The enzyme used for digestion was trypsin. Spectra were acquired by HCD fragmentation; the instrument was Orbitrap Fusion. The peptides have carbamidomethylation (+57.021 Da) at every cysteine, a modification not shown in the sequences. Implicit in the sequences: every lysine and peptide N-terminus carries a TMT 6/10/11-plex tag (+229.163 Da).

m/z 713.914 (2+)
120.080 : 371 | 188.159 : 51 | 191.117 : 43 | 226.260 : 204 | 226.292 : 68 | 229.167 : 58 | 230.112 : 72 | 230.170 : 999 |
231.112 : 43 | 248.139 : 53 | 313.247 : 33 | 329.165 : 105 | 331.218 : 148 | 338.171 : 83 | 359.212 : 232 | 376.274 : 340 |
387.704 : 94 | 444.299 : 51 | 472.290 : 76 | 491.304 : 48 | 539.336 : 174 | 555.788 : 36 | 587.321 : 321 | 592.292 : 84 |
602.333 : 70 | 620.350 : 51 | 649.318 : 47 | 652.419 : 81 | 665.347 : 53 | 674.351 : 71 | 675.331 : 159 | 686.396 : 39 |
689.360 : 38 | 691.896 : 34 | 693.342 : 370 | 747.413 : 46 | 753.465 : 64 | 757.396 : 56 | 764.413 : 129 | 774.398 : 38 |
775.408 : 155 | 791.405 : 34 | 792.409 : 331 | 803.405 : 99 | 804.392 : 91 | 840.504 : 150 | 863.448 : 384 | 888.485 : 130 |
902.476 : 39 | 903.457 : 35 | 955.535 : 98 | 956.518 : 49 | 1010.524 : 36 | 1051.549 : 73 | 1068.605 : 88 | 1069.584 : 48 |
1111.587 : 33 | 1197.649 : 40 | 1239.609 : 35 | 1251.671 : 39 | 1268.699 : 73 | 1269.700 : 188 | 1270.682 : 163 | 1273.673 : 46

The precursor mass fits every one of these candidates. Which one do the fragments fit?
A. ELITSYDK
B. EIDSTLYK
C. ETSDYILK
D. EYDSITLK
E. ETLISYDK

Final answer: B, EIDSTLYK. b and y ions matched to peaks: 7 for A, 14 for B, 4 for C, 4 for D and 5 for E.

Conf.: 0.99
Annotated peaks:
376.274	y1
539.336	y2
652.419	y3
753.465	y4
840.504	y5
955.535	y6
1068.605	y7
359.212	b1
472.290	b2
587.321	b3
674.351	b4
775.408	b5
888.485	b6
1051.549	b7
757.396	b5-H2O
331.218	a1
444.299	a2
230.170	cleaved tag